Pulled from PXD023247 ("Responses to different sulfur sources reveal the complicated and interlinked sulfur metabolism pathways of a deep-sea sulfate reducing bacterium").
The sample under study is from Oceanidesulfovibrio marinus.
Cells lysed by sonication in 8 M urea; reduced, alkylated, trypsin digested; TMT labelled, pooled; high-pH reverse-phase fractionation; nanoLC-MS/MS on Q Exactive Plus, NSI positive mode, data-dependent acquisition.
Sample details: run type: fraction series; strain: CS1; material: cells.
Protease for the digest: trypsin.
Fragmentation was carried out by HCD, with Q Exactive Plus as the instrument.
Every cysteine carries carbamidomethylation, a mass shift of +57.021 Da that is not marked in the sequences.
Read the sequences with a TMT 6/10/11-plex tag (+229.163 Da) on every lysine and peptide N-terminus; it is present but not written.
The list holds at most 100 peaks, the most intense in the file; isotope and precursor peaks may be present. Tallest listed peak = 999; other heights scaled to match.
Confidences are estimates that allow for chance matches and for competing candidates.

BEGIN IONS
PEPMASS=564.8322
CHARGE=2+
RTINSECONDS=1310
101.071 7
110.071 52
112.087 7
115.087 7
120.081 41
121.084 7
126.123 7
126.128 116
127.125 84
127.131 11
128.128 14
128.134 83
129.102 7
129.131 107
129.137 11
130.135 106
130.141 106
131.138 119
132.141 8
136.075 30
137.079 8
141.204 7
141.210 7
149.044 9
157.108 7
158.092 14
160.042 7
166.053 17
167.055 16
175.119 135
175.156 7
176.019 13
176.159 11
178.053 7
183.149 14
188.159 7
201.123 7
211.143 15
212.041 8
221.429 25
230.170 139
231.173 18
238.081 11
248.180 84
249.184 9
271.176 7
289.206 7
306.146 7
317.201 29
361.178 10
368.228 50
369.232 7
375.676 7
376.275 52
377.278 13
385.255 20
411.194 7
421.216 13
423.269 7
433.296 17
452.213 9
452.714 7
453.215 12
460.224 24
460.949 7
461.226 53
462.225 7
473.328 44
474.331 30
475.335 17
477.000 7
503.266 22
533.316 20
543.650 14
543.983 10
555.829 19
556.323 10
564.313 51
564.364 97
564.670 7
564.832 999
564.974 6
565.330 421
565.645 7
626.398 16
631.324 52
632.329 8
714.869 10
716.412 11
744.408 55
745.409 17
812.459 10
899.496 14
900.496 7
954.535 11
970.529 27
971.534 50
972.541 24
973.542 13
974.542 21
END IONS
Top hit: SGEQIPLR [firm]
Mods: only the fixed ones
Formula: C46[13C]4H86N13[15N]O15
Calculated mass: 1127.6502 Da
Share of listed intensity explained: 71%
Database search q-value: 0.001
Termini: one end was not made by the enzyme
Order not shown by the fragments: G2-E3, P6-L7
What each peak is:
101.07: imm. Q
112.09: imm. R-NH3
126.12: reporter
126.13: reporter
127.13: reporter
127.13: reporter
128.13: reporter
128.13: reporter
129.13: reporter
129.14: reporter
130.14: reporter
130.14: reporter
131.14: reporter
132.14: reporter iso1
157.11: y1-H2O
158.09: y1-NH3
175.12: y1
230.17: whole tag
231.17: whole tag iso1
271.18: y2-NH3
289.21: a1
317.20: b1
368.23: y3-NH3
369.23: y3-NH3 iso1
385.26: y3
503.27: b3
555.83: parent-H2O++
556.32: parent-NH3++
564.83: parent++
565.33: parent++ iso1
626.40: y5
631.32: b4
632.33: b4 iso1
716.41: a5
744.41: b5
745.41: b5 iso1
812.46: y7
954.54: b7